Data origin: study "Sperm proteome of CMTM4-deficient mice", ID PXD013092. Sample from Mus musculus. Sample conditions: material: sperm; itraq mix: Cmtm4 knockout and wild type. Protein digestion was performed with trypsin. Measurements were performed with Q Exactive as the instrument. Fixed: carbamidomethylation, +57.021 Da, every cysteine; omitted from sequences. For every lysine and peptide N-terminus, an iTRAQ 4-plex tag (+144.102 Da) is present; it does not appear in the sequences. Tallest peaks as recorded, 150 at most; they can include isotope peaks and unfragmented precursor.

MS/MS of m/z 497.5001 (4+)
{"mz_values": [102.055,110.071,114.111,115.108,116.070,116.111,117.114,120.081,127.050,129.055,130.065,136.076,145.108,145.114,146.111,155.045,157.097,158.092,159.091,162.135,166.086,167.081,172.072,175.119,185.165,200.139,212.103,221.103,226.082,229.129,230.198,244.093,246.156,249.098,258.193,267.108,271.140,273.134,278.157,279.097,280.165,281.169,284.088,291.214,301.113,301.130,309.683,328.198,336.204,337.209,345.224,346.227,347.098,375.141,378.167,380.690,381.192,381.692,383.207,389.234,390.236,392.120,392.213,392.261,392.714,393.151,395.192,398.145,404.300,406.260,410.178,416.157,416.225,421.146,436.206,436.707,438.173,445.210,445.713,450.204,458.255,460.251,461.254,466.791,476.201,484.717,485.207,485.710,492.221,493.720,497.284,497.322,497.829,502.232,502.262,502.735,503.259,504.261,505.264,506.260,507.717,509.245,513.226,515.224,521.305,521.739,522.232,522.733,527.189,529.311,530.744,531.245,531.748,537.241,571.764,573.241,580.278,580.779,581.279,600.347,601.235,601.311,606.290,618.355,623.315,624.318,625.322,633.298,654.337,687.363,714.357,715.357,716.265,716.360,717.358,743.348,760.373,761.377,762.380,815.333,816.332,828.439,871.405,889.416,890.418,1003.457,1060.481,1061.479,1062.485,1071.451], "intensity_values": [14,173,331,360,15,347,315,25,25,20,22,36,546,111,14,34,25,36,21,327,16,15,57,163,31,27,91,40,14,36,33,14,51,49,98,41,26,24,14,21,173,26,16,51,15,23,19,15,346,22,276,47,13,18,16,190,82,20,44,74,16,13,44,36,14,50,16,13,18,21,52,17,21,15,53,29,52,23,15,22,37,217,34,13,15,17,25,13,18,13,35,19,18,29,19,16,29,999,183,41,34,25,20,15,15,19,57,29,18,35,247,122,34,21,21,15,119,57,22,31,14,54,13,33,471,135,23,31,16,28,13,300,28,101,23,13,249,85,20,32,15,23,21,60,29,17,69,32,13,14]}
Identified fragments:
mz,ion
102.055,immonium E
110.071,immonium H
114.111,reporter
115.108,reporter
116.111,reporter
117.114,reporter
136.076,immonium Y
145.108,intact tag
146.111,intact tag iso1
157.097,int. VG
158.092,y1-17
172.072,int. GN
175.119,y1
212.103,int. PN
226.082,int. NE-18
229.129,y2-17
230.198,a1
244.093,int. NE
246.156,y2
249.098,int. EH-18
258.193,b1
267.108,int. EH
271.140,int. VGN
273.134,int. HY-28
279.097,int. YD
301.113,int. GNE
301.130,int. HY
328.198,y3-17
345.224,y3
346.227,y3 iso1
378.167,int. YDV
380.690,y6^2
381.192,y6^2 iso1
381.692,y6^2 iso2
389.234,b2
390.236,b2 iso1
416.157,int. HYD
436.206,y7-18^2
436.707,y7-18^2 iso1
438.173,int. GNEH
445.210,y7^2
445.713,y7^2 iso1
460.251,y4
461.254,y4 iso1
493.720,y8-17^2
502.232,y8^2
502.735,y8^2 iso1
504.261,b3
505.264,b3 iso1
515.224,int. HYDV
521.739,y9-18^2
522.232,y9-17^2
522.733,y9-17^2 iso1
530.744,y9^2
531.245,y9^2 iso1
531.748,y9^2 iso2
571.764,y10-17^2
580.278,y10^2
580.779,y10^2 iso1
581.279,y10^2 iso2
601.311,b4
606.290,y5-17
623.315,y5
624.318,y5 iso1
625.322,y5 iso2
687.363,a5
715.357,b5
716.360,b5 iso1
717.358,b5 iso2
743.348,y6-17
760.373,y6
761.377,y6 iso1
762.380,y6 iso2
828.439,b6
889.416,y7
890.418,y7 iso1
1003.457,y8
1060.481,y9
1061.479,y9 iso1
1062.485,y9 iso2
Top hit: IMDPNIVGNEHYDVAR (0.99)
Matched intensity: 76%
Bond coverage: 15 of 15
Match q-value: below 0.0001
Species: Mus musculus
Stretches of unproven order: none